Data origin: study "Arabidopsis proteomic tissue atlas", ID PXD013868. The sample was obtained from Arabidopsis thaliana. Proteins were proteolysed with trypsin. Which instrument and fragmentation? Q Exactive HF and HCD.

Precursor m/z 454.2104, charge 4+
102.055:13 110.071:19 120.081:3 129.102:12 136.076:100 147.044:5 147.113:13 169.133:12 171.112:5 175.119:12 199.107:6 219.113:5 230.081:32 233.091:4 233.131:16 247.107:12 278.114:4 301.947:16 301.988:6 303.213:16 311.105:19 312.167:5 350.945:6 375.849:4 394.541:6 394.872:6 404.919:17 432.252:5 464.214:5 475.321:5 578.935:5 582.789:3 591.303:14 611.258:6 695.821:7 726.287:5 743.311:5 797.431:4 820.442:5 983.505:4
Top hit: YM[Oxidation]LPEDDHHDIEKR
Certainty: 0.99
Modified residues: oxidation on M2
Calculated monoisotopic mass: 1812.8101 Da
Share of listed intensity explained: 48%
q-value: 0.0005
Measured neutral mass: 1812.812 Da
Annotation:
136.076: imm Y
311.105: b2+
110.071: imm H
303.213: y2+
102.055: imm E
175.119: y1+
247.107: b2-CH4SO+
695.821: y11++
432.252: y3+
464.214: y11+++
312.167: y7+++
797.431: y6+